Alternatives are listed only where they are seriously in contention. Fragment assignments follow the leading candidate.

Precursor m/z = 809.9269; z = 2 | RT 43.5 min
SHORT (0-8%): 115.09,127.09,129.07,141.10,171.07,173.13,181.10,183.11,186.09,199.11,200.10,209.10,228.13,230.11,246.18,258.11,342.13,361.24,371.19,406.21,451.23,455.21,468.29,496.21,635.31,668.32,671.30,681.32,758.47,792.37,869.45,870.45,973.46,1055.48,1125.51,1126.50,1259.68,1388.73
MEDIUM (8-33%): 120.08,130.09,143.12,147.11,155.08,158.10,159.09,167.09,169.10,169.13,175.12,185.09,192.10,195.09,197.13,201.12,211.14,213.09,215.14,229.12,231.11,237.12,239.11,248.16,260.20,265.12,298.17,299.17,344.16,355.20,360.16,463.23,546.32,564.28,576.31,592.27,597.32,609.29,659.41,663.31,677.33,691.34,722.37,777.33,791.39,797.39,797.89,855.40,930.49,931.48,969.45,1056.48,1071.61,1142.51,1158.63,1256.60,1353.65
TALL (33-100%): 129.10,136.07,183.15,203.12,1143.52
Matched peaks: y1 +K at 147.11; y2 +T at 248.16; y3 +I at 361.24; y5 +GQ at 546.32; y6 +L at 659.41; y7 +V at 758.47; y10 +GQQ at 1071.61; y11 +S at 1158.63; y12 +T at 1259.68; y13 +E at 1388.73; b2 +MV at 231.11; b3 +E at 360.16; y1-H2O at 129.10; y1-NH3 at 130.09; b10-NH3 at 1056.48; b13-H2O at 1353.65; a2 at 203.12
Call: MVETSGQQVLGQITK
ID confidence: firm
Bond coverage: 10 of 14
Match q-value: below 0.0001
Organism: Phaeodactylum tricornutum
Measured neutral mass: 1617.839 Da
Further peaks fit a co-eluting peptide: YTPISSNYDIGC(+57.02)VK [z=2] - y2 at 246.18; b2 at 265.12; y3 at 406.21; y4 at 463.23; y5 at 576.31; y6 at 691.34; y9 at 1055.48; y10 at 1142.51

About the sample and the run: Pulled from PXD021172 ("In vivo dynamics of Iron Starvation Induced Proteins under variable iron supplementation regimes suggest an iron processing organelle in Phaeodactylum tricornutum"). Origin (species): Phaeodactylum tricornutum. Sample conditions: material: cells. The digesting enzyme was trypsin. Spectra from Q Exactive Plus.